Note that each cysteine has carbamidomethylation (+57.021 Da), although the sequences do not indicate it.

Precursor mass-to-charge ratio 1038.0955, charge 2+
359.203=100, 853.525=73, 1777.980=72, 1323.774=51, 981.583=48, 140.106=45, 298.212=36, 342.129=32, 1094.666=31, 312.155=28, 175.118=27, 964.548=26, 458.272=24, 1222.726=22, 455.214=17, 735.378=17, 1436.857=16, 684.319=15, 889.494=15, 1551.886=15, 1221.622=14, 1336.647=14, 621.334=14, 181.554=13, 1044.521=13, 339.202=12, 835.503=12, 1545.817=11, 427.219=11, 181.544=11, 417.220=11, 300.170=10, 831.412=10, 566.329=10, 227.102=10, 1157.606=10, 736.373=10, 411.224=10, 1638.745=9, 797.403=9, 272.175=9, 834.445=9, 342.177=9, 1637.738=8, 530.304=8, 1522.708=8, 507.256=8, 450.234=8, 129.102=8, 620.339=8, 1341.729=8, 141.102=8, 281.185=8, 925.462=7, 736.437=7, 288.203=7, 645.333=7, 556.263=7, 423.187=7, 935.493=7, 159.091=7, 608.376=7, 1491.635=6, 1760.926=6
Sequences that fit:
1) LK[+56.0262]PEDITQIQPQQLVLR - 0.90
Modifications: propionylation on K2; Molecular formula: C93H159N25O28; Share of listed intensity explained: 50%; Bond coverage: 10 of 16; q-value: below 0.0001; Protein: Integrin beta-1 (ITGB1, P05556); Order not shown by the fragments: L1-K2, P3-E4, P11-V15
Labelled peaks:
* 853.525 = y7
* 1777.980 = y15
* 1323.774 = y11
* 981.583 = y8
* 298.212 = b2
* 342.129 = internal-PED
* 1094.666 = y9
* 175.118 = y1
* 964.548 = y8-NH3
* 1222.726 = y10
* 455.214 = internal-PEDI
* 1436.857 = y12
* 684.319 = internal-PEDITQ
* 889.494 = y15²⁺
* 1551.886 = y13
* 339.202 = internal-IQP
* 566.329 = internal-PQQLV
* 227.102 = internal-PE
* 411.224 = internal-K[+56.0262]PE
* 281.185 = b2-NH3
* 288.203 = y2
* 556.263 = internal-PEDIT

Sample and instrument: The study's record names Escherichia coli and Homo sapiens. Conditions of this sample: strain: A549; material: cells; treatment: no fixation; dose: 1 mM labeling reagent; time: 30 min labeling; medium: Ham's F-12K with 10% FBS. Digested with trypsin. Acquisition: HCD on Orbitrap Eclipse.